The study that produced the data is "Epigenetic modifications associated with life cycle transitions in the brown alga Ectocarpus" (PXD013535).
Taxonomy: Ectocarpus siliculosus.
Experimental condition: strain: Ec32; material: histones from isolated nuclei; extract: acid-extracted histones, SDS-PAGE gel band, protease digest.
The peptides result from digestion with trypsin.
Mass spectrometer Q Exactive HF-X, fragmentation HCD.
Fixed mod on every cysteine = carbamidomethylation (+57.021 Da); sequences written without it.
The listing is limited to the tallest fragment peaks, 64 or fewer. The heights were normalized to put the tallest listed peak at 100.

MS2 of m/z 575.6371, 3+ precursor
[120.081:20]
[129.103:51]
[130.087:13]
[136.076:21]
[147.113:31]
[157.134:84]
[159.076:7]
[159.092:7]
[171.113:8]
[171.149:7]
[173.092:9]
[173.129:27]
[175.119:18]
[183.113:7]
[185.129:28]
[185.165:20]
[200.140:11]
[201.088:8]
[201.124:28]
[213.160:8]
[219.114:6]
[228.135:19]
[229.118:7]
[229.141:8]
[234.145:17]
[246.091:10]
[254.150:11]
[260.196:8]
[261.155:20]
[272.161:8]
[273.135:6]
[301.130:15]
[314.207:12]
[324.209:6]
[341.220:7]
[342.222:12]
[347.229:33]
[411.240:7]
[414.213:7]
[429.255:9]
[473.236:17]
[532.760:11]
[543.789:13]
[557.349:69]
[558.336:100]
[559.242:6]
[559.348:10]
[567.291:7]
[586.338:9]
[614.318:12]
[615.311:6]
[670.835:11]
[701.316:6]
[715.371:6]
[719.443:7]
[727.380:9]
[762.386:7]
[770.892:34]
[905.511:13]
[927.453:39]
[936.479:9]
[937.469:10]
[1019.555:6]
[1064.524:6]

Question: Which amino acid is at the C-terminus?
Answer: Lysine, written K.

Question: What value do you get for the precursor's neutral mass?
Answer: The m/z less the proton mass (1.00728), all multiplied by 3, is 1723.889 Da.

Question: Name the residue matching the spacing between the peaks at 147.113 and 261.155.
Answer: Spacing 114.042 -> asparagine (N), residue mass 114.043.

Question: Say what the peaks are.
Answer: a2 157.134, y1-H2O 129.103, y8 927.453, y13(2+) 770.892, y1 147.113, b2 185.129, imm(Y) 136.076, y2 261.155, y4 473.236, y1-NH3 130.087, internal LSL 314.207, b3-H2O 254.150, y11(2+) 670.835, y9(2+) 532.760, y12(2+) 727.380, b3 272.161, internal IYH 414.213, y13-NH3(2+) 762.386, y6 715.371

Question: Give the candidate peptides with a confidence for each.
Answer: ALSLIYHPDKNPDNK (0.99)

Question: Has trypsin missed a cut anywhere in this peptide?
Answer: 1 skipped, after K10.

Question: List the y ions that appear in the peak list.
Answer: y1, y2, y4, y6, y8, y9, y11, y12 and y13.